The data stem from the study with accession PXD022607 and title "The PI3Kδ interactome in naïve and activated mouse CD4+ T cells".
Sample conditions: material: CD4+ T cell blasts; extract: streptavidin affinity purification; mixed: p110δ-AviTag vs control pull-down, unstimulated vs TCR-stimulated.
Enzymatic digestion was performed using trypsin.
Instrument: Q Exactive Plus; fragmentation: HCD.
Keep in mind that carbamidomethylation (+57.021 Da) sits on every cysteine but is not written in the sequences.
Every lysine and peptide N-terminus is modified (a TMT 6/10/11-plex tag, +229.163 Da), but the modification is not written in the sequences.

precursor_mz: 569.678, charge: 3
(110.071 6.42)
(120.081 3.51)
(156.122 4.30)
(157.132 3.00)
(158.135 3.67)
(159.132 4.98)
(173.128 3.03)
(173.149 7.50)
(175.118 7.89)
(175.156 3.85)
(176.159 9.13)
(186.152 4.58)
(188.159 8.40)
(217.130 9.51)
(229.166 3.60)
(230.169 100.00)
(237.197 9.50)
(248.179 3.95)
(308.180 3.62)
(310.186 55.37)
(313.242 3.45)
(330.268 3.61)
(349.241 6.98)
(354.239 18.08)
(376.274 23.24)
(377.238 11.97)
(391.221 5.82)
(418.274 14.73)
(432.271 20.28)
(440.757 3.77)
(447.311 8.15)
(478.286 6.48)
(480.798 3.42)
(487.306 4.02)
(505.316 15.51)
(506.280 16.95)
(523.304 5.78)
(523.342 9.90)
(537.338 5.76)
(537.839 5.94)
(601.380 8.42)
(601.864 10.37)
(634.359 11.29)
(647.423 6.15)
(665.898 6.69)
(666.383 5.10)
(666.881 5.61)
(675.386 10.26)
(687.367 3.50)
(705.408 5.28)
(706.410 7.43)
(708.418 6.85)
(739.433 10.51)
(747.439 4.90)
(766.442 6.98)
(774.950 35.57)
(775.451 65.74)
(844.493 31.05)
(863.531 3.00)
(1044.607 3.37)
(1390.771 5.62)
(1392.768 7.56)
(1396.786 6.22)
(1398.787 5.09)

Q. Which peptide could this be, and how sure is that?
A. {"FEKPLEEK": 0.99}

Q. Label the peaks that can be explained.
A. 120.081 = F immonium, 230.169 = whole tag, 349.241 = a1, 376.274 = y1, 377.238 = b1, 432.271 = b3++, 478.286 = a2, 480.798 = b4++, 487.306 = y2-H2O, 505.316 = y2, 506.280 = b2, 537.338 = b5++, 537.839 = b5++ M+1, 601.380 = y6++, 601.864 = b6++, 634.359 = y3, 665.898 = y7++, 666.383 = b7++, 666.881 = b7++ M+1, 747.439 = y4, 844.493 = y5, 863.531 = b3

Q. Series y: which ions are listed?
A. y1, y2, y3, y4, y5, y6 and y7.

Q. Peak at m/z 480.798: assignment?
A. The ion b4++ gives the peak at m/z 480.798; it corresponds to the first 4 residues (FEKP), charge 2+.